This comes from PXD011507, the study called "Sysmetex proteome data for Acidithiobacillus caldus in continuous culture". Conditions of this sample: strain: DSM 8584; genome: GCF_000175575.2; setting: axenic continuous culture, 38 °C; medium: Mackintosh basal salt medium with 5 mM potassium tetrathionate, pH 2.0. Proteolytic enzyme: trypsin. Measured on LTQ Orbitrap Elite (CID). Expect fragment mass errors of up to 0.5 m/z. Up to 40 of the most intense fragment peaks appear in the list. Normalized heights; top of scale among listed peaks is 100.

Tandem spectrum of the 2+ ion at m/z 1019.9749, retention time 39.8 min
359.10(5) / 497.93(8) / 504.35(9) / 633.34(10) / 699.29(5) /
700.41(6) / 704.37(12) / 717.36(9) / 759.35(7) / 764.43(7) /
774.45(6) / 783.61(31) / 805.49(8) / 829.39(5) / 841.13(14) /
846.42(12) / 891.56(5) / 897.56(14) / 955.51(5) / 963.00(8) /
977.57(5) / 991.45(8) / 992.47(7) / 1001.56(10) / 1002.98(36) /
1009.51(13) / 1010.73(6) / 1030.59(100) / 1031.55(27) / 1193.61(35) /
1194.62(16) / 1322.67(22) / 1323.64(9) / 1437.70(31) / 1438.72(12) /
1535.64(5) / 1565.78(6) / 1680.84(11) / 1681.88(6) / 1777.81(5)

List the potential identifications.
NMIDKDEYPQTAEIESR
Probability correct: 0.99

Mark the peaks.
b3+ at 359.10 | y4+ at 504.35 | y5+ at 633.34 | b6-H2O+ at 699.29 | b6-NH3+ at 700.41 | y6+ at 704.37 | b6+ at 717.36 | b13-H2O++ at 759.35 | y13-H2O++ at 774.45 | y13++ at 783.61 | y7+ at 805.49 | b7-NH3+ at 829.39 | y14++ at 841.13 | b7+ at 846.42 | y15++ at 897.56 | y16++ at 963.00 | b8-H2O+ at 991.45 | b8+ at 1009.51 | y9+ at 1030.59 | y9+ iso1 at 1031.55 | y10+ at 1193.61 | y10+ iso1 at 1194.62 | y11+ at 1322.67 | y11+ iso1 at 1323.64 | y12+ at 1437.70 | y12+ iso1 at 1438.72 | b13+ at 1535.64 | y13+ at 1565.78 | y14+ at 1680.84 | y14+ iso1 at 1681.88 | b15+ at 1777.81